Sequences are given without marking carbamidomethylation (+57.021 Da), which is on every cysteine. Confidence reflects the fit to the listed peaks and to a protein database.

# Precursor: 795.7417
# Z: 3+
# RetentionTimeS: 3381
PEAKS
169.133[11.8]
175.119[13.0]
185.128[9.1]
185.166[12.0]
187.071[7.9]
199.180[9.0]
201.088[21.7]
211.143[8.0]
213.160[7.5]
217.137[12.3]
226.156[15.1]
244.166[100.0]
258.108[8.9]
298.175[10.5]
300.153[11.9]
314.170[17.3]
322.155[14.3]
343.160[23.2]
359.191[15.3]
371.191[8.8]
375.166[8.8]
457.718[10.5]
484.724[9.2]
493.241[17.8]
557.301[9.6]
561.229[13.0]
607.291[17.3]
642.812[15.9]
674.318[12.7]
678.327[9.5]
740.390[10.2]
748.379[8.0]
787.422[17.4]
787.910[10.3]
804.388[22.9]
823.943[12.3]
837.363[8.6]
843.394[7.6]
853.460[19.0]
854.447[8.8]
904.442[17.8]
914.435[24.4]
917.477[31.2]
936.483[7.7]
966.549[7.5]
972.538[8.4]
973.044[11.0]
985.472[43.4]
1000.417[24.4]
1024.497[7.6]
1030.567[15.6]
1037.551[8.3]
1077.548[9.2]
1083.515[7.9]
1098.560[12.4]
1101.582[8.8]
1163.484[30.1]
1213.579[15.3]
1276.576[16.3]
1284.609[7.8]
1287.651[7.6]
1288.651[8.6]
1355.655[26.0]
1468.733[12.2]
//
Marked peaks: y2 (244.17); y3 (359.19); y7 (804.39); y8 (917.48); y9 (1030.57); y10 (1101.58); y12 (1287.65); b5 (557.30); b8 (914.44); b8(2+) (457.72); b9 (985.47); b9(2+) (493.24); b10 (1098.56); b11 (1213.58); b11(2+) (607.29); b12 (1284.61); b12(2+) (642.81); b13 (1355.66); b13(2+) (678.33); b14 (1468.73); y2-H2O (226.16); y7-CH4SO (740.39); b9-NH3(2+) (484.72); internal AI (185.13); internal DA (187.07); internal DAA (258.11); internal DAI (300.15); internal AIDA (371.19); internal INM(ox) (375.17); y12 M+1 (1288.65)
Sequences that fit:
1) ASRLENQDAIDAAIINM(ox)LADPK | 0.99
Monoisotopic mass: 2384.2006 Da
Error: +1.1 ppm
Explained intensity: 55%
Bonds covered: 11 of 21
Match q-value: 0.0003
Precursor neutral mass: 2384.203 Da
Order not shown by the fragments: A1-E5, N6-D8, N16-A19, P21-K22

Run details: The protease here was trypsin. Acquired on Q Exactive HF.